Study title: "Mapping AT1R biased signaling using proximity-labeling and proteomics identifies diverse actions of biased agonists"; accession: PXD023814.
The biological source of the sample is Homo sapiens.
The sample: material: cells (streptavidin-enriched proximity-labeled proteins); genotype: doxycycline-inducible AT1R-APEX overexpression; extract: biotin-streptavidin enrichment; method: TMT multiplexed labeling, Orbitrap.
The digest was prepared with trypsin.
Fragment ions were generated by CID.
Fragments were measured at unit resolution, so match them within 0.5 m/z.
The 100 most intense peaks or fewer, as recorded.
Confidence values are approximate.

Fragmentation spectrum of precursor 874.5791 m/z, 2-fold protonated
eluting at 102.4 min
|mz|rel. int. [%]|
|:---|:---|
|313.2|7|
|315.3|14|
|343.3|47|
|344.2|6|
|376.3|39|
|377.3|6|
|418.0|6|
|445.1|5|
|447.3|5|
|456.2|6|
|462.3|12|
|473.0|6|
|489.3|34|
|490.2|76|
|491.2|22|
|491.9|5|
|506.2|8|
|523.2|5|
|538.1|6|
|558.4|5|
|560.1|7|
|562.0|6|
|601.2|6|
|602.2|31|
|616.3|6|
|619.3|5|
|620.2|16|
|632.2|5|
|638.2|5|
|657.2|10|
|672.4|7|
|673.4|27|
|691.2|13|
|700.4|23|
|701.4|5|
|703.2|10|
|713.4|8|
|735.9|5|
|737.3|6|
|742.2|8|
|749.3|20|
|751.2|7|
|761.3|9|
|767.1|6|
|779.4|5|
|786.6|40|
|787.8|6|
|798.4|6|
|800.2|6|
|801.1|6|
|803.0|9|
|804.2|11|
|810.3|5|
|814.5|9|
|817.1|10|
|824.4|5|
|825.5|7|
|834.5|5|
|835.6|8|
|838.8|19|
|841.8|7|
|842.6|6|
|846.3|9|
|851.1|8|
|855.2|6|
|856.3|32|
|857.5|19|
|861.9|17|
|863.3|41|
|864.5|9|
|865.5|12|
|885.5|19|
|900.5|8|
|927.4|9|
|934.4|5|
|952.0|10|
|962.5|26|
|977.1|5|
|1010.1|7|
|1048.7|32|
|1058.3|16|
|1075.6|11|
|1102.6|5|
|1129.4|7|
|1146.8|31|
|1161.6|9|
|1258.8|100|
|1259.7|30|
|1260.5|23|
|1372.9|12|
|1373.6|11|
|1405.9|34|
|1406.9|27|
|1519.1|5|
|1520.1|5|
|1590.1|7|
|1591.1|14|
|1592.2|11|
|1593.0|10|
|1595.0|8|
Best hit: (tmt)-LFPLYVLALLK(tmt) [near certain]
Modifications: a TMT 6/10/11-plex tag on the N-terminus and a TMT 6/10/11-plex tag on K11; Chemical formula: C83[13C]8H148N14[15N]2O17; Monoisotopic mass: 1747.1417 Da; Error: +1.1 ppm; Explained intensity: 53%; Backbone bonds with an ion: 10 of 10; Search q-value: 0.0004; Species: Homo sapiens
Peak identities:
  315.3 a1
  343.3 b1
  376.3 y1
  377.3 y1+i
  462.3 a2
  489.3 y2
  490.2 b2
  491.2 b2+i
  602.2 y3
  672.4 a4
  673.4 y4
  700.4 b4
  701.4 b4+i
  786.6 y5
  863.3 b5
  865.5 precursor-H2O^2
  885.5 y6
  962.5 b6
  1048.7 y7
  1075.6 b7
  1146.8 b8
  1161.6 y8
  1258.8 y9
  1372.9 b10
  1405.9 y10
  1406.9 y10+i